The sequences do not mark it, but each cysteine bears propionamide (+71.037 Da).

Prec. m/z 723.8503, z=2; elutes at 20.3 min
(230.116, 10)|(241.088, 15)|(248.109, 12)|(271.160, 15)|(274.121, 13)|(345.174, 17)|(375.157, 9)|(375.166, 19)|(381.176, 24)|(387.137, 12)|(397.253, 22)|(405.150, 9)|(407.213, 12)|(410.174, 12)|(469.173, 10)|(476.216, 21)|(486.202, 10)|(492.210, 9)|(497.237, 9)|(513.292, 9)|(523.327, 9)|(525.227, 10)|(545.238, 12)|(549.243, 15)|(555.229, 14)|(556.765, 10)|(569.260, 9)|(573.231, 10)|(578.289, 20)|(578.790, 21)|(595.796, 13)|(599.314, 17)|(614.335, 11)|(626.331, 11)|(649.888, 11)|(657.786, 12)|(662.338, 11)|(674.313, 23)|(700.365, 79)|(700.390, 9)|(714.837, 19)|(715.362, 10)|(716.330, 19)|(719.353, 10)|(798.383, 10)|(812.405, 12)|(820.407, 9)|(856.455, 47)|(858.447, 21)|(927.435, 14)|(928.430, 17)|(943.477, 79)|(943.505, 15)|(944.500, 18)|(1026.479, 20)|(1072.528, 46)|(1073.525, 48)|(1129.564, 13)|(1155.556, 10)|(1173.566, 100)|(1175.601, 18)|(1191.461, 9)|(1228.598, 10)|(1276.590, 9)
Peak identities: 1173.566 is y11+ | 700.365 is y6+ | 943.477 is y9+ | 1073.525 is y10+ iso1 | 856.455 is y8+ | 1072.528 is y10+ | 674.313 is y12++ | 397.253 is y3+ | 578.790 is y11-H2O++ iso1 | 578.289 is y11-H2O++ | 714.837 is precursor-H2O++ | 375.166 is b3+ | 345.174 is internal-SGVT | 599.314 is y5+ | 274.121 is b2+ | 486.202 is b4-H2O+ | 573.231 is b5-H2O+ | 1155.556 is y11-H2O+
Ranked matches:
* VCTESGVTSDHLK | 99%
Modified residues: only the fixed ones; Mass error: +2.8 ppm; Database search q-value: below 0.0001; Source protein: Myotubularin-related protein 5 (SBF1, O95248); Position in protein: 838-850; Observed mass: 1445.686 Da; Order not shown by the fragments: G6-V7, S9-D10, H11-K13

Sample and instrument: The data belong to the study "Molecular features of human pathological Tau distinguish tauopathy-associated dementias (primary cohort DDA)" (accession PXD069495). Derived from Homo sapiens. Conditions of this sample: material: cerebral cortex; clinical group: Alzheimer disease; extract: sarkosyl-insoluble fraction. Cleavage enzyme: trypsin. Spectra were acquired on timsTOF Pro.